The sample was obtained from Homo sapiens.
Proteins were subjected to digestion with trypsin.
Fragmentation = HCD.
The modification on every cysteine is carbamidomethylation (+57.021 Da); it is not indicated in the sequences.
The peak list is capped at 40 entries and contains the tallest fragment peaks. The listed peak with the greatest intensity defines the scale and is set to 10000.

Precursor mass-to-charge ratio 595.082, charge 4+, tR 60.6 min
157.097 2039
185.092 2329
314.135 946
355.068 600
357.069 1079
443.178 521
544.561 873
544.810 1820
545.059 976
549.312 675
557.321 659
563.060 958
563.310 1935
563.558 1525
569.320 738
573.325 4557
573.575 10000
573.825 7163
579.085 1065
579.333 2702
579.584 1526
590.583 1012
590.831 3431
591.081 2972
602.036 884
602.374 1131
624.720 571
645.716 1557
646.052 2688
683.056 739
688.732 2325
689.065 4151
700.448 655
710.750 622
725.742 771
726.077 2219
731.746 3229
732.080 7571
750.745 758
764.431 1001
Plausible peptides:
* SPEEMYIQQKVRVLLM[+15.9949]LRK 85%
Modifications: oxidation on M16
Calculated mass: 2376.3021 Da
Explained intensity: 78%
Bonds covered: 6 of 18
Protein match: Beta-catenin-interacting protein 1 (CTNNBIP1, Q9NSA3)
Protein positions: 10-28
Residues whose order the peaks leave open: Y6-Q8, Q9-K19
Peak annotations:
- 700.448: y11++
- 602.036: y14+++
- 645.716: y15+++
- 688.732: y16+++
- 731.746: y17+++
- 573.325: y18++++
- 185.092: b2
- 314.135: b3
- 443.178: b4
- 157.097: a2
- 579.085: prec-CH4SO++++
- 590.583: prec-H2O++++
- 590.831: prec-NH3++++
- 573.575: y18++++ 13C
- 573.825: y18++++ 13C2
- 579.333: prec-CH4SO++++ 13C
- 579.584: prec-CH4SO++++ 13C2
- 591.081: prec-NH3++++ 13C
- 602.374: y14+++ 13C
- 646.052: y15+++ 13C
- 689.065: y16+++ 13C
- 732.080: y17+++ 13C